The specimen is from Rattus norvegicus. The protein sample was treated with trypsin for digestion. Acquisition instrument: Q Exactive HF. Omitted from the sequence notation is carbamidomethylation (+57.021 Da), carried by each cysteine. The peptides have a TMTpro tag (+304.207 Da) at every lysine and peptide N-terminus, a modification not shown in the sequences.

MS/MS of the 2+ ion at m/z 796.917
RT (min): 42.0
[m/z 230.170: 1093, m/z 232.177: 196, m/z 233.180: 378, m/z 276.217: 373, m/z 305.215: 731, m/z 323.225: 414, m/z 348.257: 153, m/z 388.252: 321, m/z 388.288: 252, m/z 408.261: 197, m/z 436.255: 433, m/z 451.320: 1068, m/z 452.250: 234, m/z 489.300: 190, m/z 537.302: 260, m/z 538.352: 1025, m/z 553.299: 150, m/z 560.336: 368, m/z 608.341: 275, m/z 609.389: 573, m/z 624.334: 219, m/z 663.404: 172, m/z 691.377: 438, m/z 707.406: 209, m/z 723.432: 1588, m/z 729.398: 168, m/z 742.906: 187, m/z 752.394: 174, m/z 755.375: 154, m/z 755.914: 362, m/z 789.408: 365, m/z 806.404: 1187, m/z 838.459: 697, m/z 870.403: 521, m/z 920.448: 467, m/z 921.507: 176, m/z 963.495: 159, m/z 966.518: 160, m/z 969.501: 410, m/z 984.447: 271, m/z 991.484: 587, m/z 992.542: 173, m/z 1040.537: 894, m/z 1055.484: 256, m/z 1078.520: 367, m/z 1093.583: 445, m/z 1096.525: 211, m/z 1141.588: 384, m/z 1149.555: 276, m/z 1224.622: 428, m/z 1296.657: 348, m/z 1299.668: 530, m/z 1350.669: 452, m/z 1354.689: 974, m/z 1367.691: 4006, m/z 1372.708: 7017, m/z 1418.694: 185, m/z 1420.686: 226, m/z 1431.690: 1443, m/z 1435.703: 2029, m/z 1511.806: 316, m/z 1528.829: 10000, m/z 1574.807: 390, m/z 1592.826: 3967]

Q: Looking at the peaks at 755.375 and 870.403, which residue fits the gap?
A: Here the gap is 115.028, a match for aspartate (D) with its residue mass of 115.027.

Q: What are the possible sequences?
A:
* M[Oxidation]TAMDNASK | 99%

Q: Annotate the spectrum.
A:
305.215,cleaved tag
451.320,y1
452.250,b1
489.300,b2-CH4SO
538.352,y2
553.299,b2
560.336,b3-CH4SO
609.389,y3
624.334,b3
691.377,b4-CH4SO
723.432,y4
755.375,b4
806.404,b5-CH4SO
838.459,y5
870.403,b5
920.448,b6-CH4SO
969.501,y6
984.447,b6
991.484,b7-CH4SO
1040.537,y7
1055.484,b7
1078.520,b8-CH4SO
1141.588,y8
1592.826,precursor

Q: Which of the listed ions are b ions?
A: b1, b2, b3, b4, b5, b6 and b7.

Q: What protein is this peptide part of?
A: ATP synthase F(1) complex subunit gamma, mitochondrial (Atp5f1c, P35435), residues 229 to 237; number of other genes with the same peptide: 1.

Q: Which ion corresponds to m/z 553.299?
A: The identity of the m/z 553.299 peak is b2: the first 2 residues (MT), charge 1+.

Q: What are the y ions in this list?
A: y1, y2, y3, y4, y5, y6, y7 and y8.